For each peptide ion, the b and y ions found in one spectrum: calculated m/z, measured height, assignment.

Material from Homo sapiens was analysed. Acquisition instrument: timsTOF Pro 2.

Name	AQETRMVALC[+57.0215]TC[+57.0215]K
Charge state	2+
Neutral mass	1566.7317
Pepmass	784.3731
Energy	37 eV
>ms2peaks
568.222 | 58 [y4+]
586.294 | 65 [b5+]
681.306 | 43 [y5+]
717.335 | 100 [b6+]
752.343 | 49 [y6+]
816.403 | 75 [b7+]
887.440 | 56 [b8+]
1000.524 | 31 [b9+]
1160.555 | 36 [b10+]
1239.601 | 58 [y10+]
1261.603 | 59 [b11+]
END

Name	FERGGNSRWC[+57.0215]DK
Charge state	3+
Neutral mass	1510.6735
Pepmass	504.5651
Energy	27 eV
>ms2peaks
422.170 | 39 [y3+]
426.195 | 40 [y6++]
452.723 | 55 [b8++]
540.238 | 24 [y9++]
547.262 | 33 [b5+]
608.250 | 26 [y4+]
618.289 | 21 [y10++]
625.778 | 35 [b10++]
661.305 | 34 [b6+]
682.810 | 29 [y11++]
683.291 | 100 [b11++]
748.337 | 17 [b7+]
764.351 | 5 [y5+]
904.438 | 14 [b8+]
END

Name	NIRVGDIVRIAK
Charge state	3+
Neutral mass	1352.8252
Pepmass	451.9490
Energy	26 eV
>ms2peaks
350.247 | 53 [y6++]
384.235 | 29 [b3+]
485.806 | 55 [y9++]
487.335 | 19 [y4+]
512.307 | 55 [b9++]
540.325 | 10 [b5+]
563.856 | 100 [y10++]
568.849 | 43 [b10++]
586.404 | 49 [y5+]
604.367 | 53 [b11++]
620.398 | 32 [y11++]
655.352 | 44 [b6+]
699.488 | 29 [y6+]
768.436 | 32 [b7+]
814.515 | 18 [y7+]
871.536 | 30 [y8+]
970.604 | 26 [y9+]
END

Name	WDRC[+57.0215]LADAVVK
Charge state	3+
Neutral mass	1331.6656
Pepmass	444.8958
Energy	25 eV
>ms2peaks
345.250 | 89 [y3+]
366.168 | 57 [b5++]
531.314 | 47 [y5+]
573.800 | 100 [y10++]
602.351 | 51 [y6+]
618.245 | 53 [b4+]
731.329 | 50 [b5+]
802.366 | 87 [b6+]
988.431 | 44 [b8+]
END